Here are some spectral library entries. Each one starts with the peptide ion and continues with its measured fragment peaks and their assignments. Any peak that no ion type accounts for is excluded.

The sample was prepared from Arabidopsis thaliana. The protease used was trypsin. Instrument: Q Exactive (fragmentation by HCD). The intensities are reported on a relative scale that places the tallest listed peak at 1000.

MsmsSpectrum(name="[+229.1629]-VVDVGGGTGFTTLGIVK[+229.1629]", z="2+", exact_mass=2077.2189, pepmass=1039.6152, mz=np.array([120.080, 230.170, 301.243, 329.238, 376.275, 400.311, 428.306, 475.343, 543.333, 588.425, 614.409, 642.402, 645.449, 699.422, 756.449, 758.535, 813.466, 859.580, 886.519, 914.518, 960.629, 971.535, 1030.614, 1090.612, 1107.696, 1118.601, 1164.718, 1219.656, 1265.766, 1302.698, 1320.693, 1322.783, 1436.828, 1490.802, 1535.898, 1603.885, 1650.923, 1702.960, 1749.984]), height=np.array([31, 514, 215, 432, 502, 47, 240, 333, 1000, 91, 35, 290, 387, 150, 92, 156, 110, 151, 31, 88, 135, 124, 128, 50, 42, 141, 116, 77, 41, 53, 86, 64, 217, 109, 123, 64, 53, 31, 27]), ion=["immonium F", "tag ion", "a1", "b1", "y1", "a2", "b2", "y2", "b3", "y3", "a4", "b4", "y4", "b5", "b6", "y5", "b7", "y6", "a8", "b8", "y7", "b9", "precursor-H2O++", "a10", "y8", "b10", "y9", "b11", "y10", "b12-H2O", "b12", "y11", "y13", "b14", "y14", "b15", "y15", "b16", "y16"])
ID confidence: 0.99

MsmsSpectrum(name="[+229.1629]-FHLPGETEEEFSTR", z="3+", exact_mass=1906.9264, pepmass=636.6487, mz=np.array([110.071, 120.080, 155.081, 175.118, 203.102, 213.086, 230.170, 231.096, 241.081, 257.652, 259.092, 276.166, 284.123, 314.194, 346.172, 349.243, 363.196, 377.237, 385.171, 391.232, 455.750, 486.302, 497.270, 510.267, 514.297, 599.386, 621.303, 627.381, 632.277, 639.309, 641.283, 750.341, 768.351, 879.382, 897.394, 910.506, 980.428, 998.440, 1109.470, 1127.481, 1166.491, 1184.506, 1263.544, 1281.557]), height=np.array([60, 38, 144, 70, 27, 23, 135, 39, 25, 96, 36, 24, 170, 30, 24, 71, 60, 265, 38, 52, 44, 179, 36, 146, 1000, 157, 30, 546, 51, 169, 140, 37, 256, 48, 213, 23, 24, 285, 32, 95, 73, 341, 34, 192]), ion=["immonium H", "immonium F", "int PG", "y1", "int ET-CO", "int ET-H2O", "tag ion", "int ET", "int EE-H2O", "b2++", "int EE", "y2", "int PGE", "b3++", "y3-NH3", "a1", "y3", "b1", "int PGET", "b5++", "b6++", "a2", "b7-H2O++", "y4", "b2", "a3", "y5-H2O", "b3", "y11-H2O++", "y5", "y11++", "y6-H2O", "y6", "y7-H2O", "y7", "b6", "y8-H2O", "y8", "y9-H2O", "y9", "y10-H2O", "y10", "y11-H2O", "y11"])
ID confidence: 0.99

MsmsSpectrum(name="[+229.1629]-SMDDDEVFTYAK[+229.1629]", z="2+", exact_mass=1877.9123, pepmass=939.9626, mz=np.array([120.080, 136.075, 230.170, 289.207, 317.201, 376.275, 420.246, 447.312, 448.242, 563.269, 610.375, 678.296, 711.424, 793.323, 858.491, 894.370, 922.365, 930.959, 957.561, 993.440, 1021.433, 1068.592, 1086.601, 1168.501, 1201.624, 1241.548, 1251.540, 1269.545, 1316.653, 1414.611, 1503.656, 1562.726]), height=np.array([58, 60, 1000, 93, 311, 612, 67, 527, 180, 652, 409, 621, 488, 886, 606, 166, 818, 406, 238, 196, 671, 47, 347, 404, 275, 48, 209, 261, 248, 107, 135, 73]), ion=["immonium F", "immonium Y", "tag ion", "a1", "b1", "y1", "a2", "y2", "b2", "b3", "y3", "b4", "y4", "b5", "y5", "a6", "b6", "precursor-H2O++", "y6", "a7", "b7", "y7-H2O", "y7", "b8", "y8", "a9", "b9-H2O", "b9", "y9", "b10-H2O", "b11", "y11"])
ID confidence: 0.99

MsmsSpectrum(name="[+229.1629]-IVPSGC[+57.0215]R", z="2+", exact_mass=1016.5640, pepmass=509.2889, mz=np.array([133.043, 158.092, 175.119, 218.059, 224.102, 230.170, 242.113, 315.259, 318.123, 335.149, 343.254, 375.144, 392.171, 402.143, 414.327, 442.323, 462.178, 479.204, 500.284, 558.245, 559.230, 576.256, 598.411, 608.392, 626.407, 655.435, 657.313, 658.301, 665.419, 675.325, 683.430]), height=np.array([166, 168, 377, 74, 29, 736, 35, 394, 136, 30, 764, 120, 47, 64, 119, 1000, 40, 48, 119, 38, 367, 830, 47, 28, 226, 38, 26, 89, 43, 610, 328]), ion=["immonium C(cam)", "y1-NH3", "y1", "int GC[+57.0215]", "int PSG-H2O", "tag ion", "int PSG", "a1", "y2-NH3", "y2", "b1", "y3-NH3", "y3", "int PSGC[+57.0215]", "a2", "b2", "y4-NH3", "y4", "precursor-H2O++", "y5-H2O", "y5-NH3", "y5", "a4", "b4-H2O", "b4", "a5", "y6-H2O", "y6-NH3", "b5-H2O", "y6", "b5"])
ID confidence: 0.99